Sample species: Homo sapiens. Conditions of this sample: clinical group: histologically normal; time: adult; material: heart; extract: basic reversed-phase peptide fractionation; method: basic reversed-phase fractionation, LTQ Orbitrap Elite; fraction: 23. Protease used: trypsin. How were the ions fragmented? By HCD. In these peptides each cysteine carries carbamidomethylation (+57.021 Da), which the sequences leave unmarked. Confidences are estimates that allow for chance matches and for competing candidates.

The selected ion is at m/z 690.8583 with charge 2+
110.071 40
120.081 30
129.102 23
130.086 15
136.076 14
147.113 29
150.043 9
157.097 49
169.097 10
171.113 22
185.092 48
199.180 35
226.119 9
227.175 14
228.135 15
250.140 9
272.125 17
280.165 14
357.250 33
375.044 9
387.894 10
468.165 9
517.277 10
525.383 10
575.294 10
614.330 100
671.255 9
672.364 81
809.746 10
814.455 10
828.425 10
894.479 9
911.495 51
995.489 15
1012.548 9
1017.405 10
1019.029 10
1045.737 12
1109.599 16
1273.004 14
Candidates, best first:
- SPSPTPSLPPSWK (0.99)
Calculated monoisotopic mass: 1379.7085 Da
Share of listed intensity explained: 44%
Backbone bonds with an ion: 7 of 12
Residues whose order the peaks leave open: S1-P2, P6-L8, P10-W12
Peak assignments: y5+ = 614.330, y8+ = 911.495, a2+ = 157.097, b2+ = 185.092, y1+ = 147.113, y1-H2O+ = 129.102, b3+ = 272.125, y10+ = 1109.599, y1-NH3+ = 130.086, y4+ = 517.277, y9+ = 1012.548, y8-NH3+ = 894.479